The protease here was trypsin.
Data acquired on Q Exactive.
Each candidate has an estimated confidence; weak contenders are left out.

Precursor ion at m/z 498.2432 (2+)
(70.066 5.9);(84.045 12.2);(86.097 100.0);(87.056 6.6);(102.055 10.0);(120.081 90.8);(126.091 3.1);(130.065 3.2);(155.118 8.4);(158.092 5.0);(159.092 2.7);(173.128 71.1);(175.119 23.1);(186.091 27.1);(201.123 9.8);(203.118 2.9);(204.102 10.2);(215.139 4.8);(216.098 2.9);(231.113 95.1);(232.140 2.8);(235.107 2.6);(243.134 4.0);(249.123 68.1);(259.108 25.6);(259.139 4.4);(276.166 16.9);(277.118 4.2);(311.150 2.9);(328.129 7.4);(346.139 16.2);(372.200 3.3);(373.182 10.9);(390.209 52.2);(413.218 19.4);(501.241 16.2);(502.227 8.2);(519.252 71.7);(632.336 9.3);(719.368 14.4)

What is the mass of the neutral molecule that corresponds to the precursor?
The m/z less the proton mass (1.00728), all multiplied by 2, is 994.472 Da.

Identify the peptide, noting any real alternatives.
- EFSLENTR | 0.99

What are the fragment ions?
| m/z | ion |
|---|---|
| 86.097 | imm L/I |
| 120.081 | imm F |
| 519.252 | y4 |
| 173.128 | SL-CO internal |
| 249.123 | a2 |
| 390.209 | y3 |
| 259.108 | b2-H2O |
| 175.119 | y1 |
| 276.166 | y2 |
| 501.241 | y4-H2O |
| 346.139 | b3-H2O |
| 719.368 | y6 |
| 84.045 | imm E-H2O |
| 373.182 | y3-NH3 |
| 102.055 | a1 |
| 201.123 | SL internal |
| 632.336 | y5 |
| 502.227 | y4-NH3 |
| 87.056 | imm N |
| 158.092 | y1-NH3 |
| 215.139 | LE-CO internal |
| 259.139 | y2-NH3 |
| 277.118 | b2 |
| 243.134 | LE internal |
| 372.200 | y3-H2O |
| 216.098 | NT internal |
| 235.107 | FS internal |